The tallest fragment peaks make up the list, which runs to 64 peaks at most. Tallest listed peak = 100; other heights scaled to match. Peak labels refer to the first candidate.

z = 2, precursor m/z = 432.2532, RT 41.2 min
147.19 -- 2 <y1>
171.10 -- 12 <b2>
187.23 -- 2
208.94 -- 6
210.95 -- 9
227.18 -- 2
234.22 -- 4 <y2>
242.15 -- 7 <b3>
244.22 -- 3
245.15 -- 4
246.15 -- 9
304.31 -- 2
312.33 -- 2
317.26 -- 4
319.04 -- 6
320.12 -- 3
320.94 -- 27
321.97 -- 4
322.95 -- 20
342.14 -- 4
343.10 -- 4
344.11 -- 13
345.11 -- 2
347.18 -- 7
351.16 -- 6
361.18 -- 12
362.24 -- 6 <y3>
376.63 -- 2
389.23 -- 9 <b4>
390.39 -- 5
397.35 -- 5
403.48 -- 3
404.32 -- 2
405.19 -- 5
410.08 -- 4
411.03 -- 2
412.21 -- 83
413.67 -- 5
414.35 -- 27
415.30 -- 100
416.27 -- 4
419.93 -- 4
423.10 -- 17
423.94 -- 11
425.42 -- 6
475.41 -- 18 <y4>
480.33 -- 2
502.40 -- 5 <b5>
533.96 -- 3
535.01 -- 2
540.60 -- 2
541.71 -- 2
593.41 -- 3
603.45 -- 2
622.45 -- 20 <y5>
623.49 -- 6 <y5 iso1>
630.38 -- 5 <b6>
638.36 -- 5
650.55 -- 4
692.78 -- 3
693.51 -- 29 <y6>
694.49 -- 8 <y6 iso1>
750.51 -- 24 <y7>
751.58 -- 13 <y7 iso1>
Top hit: LGAFLQSK
ID confidence: near certain
Formula: C40H66N10O11
Calculated monoisotopic mass: 862.4913 Da
Mass error: +0.7 ppm
Intensity explained: 27%
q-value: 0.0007
Residues whose order the peaks leave open: none

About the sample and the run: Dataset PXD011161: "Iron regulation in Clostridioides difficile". Sample species: Clostridioides difficile 050-P50-2011. Conditions of this sample: material: cells (cytoplasmic proteome); genotype: wild type; treatment: high iron; dose: 15 µM iron; time: exponential growth phase; medium: Clostridium difficile minimal medium (CDMM). For digestion, trypsin was used. Tandem mass spectra were obtained on LTQ Orbitrap Elite by means of CID fragmentation. Fragment m/z values are accurate only to about 0.5.